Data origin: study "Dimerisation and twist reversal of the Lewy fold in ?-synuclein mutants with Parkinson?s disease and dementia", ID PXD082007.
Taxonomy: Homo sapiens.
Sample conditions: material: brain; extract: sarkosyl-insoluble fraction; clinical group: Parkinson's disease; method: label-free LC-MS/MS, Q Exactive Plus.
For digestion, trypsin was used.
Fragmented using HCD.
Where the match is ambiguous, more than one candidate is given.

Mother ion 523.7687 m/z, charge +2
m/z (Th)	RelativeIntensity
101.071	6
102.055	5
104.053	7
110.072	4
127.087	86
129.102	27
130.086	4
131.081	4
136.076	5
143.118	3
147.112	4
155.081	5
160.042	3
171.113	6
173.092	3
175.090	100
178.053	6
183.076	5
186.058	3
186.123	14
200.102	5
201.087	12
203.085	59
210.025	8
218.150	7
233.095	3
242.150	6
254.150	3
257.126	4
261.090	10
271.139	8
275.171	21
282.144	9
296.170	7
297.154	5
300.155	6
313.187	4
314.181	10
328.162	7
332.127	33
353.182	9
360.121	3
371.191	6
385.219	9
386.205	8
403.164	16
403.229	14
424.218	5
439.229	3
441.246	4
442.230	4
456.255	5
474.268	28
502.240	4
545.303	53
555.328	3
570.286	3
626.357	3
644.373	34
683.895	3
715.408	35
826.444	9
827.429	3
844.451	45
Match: MASP[+15.9949]VAAQAGK
Match confidence: near certain
Calculated monoisotopic mass: 1045.5226 Da
Error: +0.2 ppm
Explained intensity: 65%
Observed mass: 1045.523 Da
Ions assigned: y1 (147.112) | y3 (275.171) | y4 (403.229) | y5 (474.268) | y6 (545.303) | y7 (644.373) | y9 (844.451) | b2 (203.085) | b4 (403.164) | y1-H2O (129.102) | y1-NH3 (130.086) | y2-H2O (186.123) | y4-H2O (385.219) | y4-NH3 (386.205) | y9-H2O (826.444) | y9-NH3 (827.429) | a2 (175.090) | internal VA-CO (143.118) | internal VA (171.113) | internal SP[+15.9949]-CO (173.092) | internal SP[+15.9949]-H2O (183.076) | internal AQ (200.102) | internal SP[+15.9949] (201.087) | internal VAA (242.150) | internal QAG (257.126) | internal AAQ (271.139) | internal SP[+15.9949]V-H2O (282.144) | internal SP[+15.9949]V (300.155) | internal AQAG (328.162) | internal ASP[+15.9949]V (371.191) | Imm-Q (101.071) | Imm-M (104.053)